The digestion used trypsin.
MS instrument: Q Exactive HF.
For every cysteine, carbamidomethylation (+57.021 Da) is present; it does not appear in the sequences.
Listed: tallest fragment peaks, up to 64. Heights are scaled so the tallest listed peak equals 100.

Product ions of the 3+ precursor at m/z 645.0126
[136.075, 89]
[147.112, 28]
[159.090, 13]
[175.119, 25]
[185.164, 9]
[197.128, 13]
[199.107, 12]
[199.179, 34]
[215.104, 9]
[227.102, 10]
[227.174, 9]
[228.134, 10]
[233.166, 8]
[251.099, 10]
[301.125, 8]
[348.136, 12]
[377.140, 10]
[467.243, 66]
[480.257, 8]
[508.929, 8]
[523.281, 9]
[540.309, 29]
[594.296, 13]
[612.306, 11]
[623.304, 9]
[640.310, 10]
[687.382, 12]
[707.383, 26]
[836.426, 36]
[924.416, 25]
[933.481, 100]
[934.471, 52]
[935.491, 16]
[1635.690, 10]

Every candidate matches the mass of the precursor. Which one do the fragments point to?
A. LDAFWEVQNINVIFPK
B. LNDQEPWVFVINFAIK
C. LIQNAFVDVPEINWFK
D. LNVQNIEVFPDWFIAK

C
Matched b and y fragment ions: 1 for A, 2 for B, 10 for C and 2 for D.

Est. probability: 99%
Annotated peaks: y(1) 147.112 | y(3) 480.257 | y(4) 594.296 | y(5) 707.383 | y(6) 836.426 | y(7) 933.481 | y(7)^2 467.243 | b(2) 227.174 | b(5) 540.309 | b(6) 687.382 | b(5)-NH3 523.281 | a(2) 199.179 | internal VP 197.128 | internal PE-CO 199.107 | internal VD 215.104 | internal PE 227.102 | internal IN 228.134 | internal NW 301.125 | internal PEINW 640.310 | immonium W 159.090